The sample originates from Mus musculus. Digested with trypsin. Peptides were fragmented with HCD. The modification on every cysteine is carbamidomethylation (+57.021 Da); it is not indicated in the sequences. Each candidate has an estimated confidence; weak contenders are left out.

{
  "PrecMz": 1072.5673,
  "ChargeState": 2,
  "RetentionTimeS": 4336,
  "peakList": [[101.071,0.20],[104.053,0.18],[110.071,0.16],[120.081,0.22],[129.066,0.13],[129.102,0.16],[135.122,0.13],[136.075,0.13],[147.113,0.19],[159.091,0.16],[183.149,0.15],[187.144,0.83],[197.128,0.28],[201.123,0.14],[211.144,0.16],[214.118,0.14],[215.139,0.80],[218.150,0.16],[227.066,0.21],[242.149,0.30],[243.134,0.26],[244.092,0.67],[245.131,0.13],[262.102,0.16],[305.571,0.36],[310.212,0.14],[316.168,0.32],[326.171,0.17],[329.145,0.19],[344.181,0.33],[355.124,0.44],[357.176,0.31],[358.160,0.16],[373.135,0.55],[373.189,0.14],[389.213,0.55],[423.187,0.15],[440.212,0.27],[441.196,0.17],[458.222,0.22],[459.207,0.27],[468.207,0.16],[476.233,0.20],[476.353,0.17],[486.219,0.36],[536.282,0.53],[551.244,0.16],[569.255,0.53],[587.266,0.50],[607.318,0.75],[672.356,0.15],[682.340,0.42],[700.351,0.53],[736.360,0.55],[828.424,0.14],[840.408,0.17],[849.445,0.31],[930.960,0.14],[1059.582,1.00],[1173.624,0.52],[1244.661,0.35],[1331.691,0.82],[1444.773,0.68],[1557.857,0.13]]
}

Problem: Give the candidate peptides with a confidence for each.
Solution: TLEDQIISANPLLEAFGNAK
Match confidence: near certain, 99%

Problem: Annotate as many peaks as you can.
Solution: 147.113 y1 | 218.150 y2 | 389.213 y4 | 536.282 y5 | 607.318 y6 | 736.360 y7 | 849.445 y8 | 1059.582 y10 | 1173.624 y11 | 1244.661 y12 | 1331.691 y13 | 1444.773 y14 | 1557.857 y15 | 215.139 b2 | 344.181 b3 | 459.207 b4 | 587.266 b5 | 700.351 b6 | 129.102 y1-H2O | 201.123 y2-NH3 | 197.128 b2-H2O | 326.171 b3-H2O | 441.196 b4-H2O | 569.255 b5-H2O | 682.340 b6-H2O | 187.144 a2 | 672.356 a6 | 183.149 internal PL-CO | 211.144 internal PL | 242.149 internal QI | 243.134 internal LE | 244.092 internal DQ | 355.124 internal EDQ-H2O | 357.176 internal DQI | 358.160 internal LED | 373.135 internal EDQ | 486.219 internal LEDQ | 101.071 Q immonium | 120.081 F immonium

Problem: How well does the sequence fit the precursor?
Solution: The mass error is +1.8 ppm, as the calculated m/z is 1072.5653.

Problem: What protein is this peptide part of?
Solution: Myosin-2 (Myh2, G3UW82), residues 218 to 237 (other genes whose proteins hold it: 4).

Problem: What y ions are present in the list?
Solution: y1, y2, y4, y5, y6, y7, y8, y10, y11, y12, y13, y14 and y15.

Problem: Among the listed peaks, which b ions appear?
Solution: b2, b3, b4, b5 and b6.